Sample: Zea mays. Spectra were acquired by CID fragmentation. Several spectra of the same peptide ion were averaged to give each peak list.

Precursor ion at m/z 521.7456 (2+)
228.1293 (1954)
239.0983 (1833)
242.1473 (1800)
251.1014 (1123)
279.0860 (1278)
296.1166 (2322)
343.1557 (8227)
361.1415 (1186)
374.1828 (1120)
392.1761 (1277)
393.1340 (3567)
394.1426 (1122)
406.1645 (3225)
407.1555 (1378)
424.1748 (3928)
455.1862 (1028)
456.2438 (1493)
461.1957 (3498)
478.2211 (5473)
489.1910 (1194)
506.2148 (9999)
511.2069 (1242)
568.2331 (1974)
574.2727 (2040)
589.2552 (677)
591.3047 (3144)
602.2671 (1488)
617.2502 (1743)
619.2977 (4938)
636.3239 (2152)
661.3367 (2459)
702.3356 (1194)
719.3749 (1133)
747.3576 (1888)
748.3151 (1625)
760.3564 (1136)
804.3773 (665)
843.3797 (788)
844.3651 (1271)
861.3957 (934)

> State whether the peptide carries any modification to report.
None.

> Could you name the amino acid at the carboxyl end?
It is tyrosine (Y).

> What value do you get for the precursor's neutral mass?
M = (m/z − 1.00728) × 2 = 1041.477 Da.

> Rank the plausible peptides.
LNDYIQGGY (confidence 0.98)

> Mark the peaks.
y2 at 239.0983 | y3 at 296.1166 | y4 at 424.1748 | b2 at 228.1293 | b3 at 343.1557 | b4 at 506.2148 | b5 at 619.2977 | b6 at 747.3576 | b7 at 804.3773 | b8 at 861.3957 | y4-H2O at 406.1645 | b4-NH3 at 489.1910 | b5-NH3 at 602.2671 | b8-H2O at 843.3797 | b8-NH3 at 844.3651 | a4 at 478.2211 | a5 at 591.3047 | int(IQ) at 242.1473 | int(DYI) at 392.1761 | int(NDY) at 393.1340 | int(NDY) 13C at 394.1426